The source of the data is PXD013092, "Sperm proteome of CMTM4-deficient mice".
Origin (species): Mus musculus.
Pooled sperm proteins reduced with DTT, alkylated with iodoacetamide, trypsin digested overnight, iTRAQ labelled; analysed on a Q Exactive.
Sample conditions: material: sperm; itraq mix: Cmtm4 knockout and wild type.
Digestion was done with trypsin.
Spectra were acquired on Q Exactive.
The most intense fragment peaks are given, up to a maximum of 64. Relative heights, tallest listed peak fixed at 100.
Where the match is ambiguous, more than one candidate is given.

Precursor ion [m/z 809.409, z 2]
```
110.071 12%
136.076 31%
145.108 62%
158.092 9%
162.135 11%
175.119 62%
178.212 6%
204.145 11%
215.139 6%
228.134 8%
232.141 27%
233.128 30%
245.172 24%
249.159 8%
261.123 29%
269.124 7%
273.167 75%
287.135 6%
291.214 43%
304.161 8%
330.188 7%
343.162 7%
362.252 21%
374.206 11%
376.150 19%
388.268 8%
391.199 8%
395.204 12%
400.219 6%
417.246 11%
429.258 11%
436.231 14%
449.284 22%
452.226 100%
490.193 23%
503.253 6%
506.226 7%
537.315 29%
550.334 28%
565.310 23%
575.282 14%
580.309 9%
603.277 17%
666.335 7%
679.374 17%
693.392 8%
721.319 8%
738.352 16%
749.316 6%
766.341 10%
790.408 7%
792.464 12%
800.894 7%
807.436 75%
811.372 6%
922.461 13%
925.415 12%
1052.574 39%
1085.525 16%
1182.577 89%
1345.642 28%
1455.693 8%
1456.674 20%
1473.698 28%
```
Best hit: (itraq4)-QYPYN(deam)NLYLER, 99%
Modifications: an iTRAQ 4-plex tag on the N-terminus and deamidation on N5
Theoretical neutral mass: 1616.7957 Da
Matched intensity: 51%
Bond coverage: 10 of 10
Species: Mus musculus
Precursor neutral mass: 1616.803 Da
Peak assignments: [(1182.58, "y9"), (807.44, "y6"), (273.17, "b1"), (175.12, "y1"), (145.11, "whole tag"), (136.08, "imm Y"), (1345.64, "y10"), (245.17, "a1"), (490.19, "internal PYN(deam)N"), (376.15, "internal PYN(deam)"), (603.28, "internal PYN(deam)NL"), (1085.53, "y8"), (436.23, "b2"), (922.46, "y7"), (925.42, "b6"), (417.25, "y3"), (766.34, "internal PYN(deam)NLY"), (580.31, "y4"), (158.09, "y1-NH3"), (304.16, "y2"), (693.39, "y5"), (391.20, "internal NLY"), (800.89, "p-NH3^2+"), (506.23, "internal YN(deam)NL"), (790.41, "y6-NH3"), (343.16, "internal N(deam)NL"), (287.14, "y2-NH3"), (811.37, "b5"), (400.22, "y3-NH3")]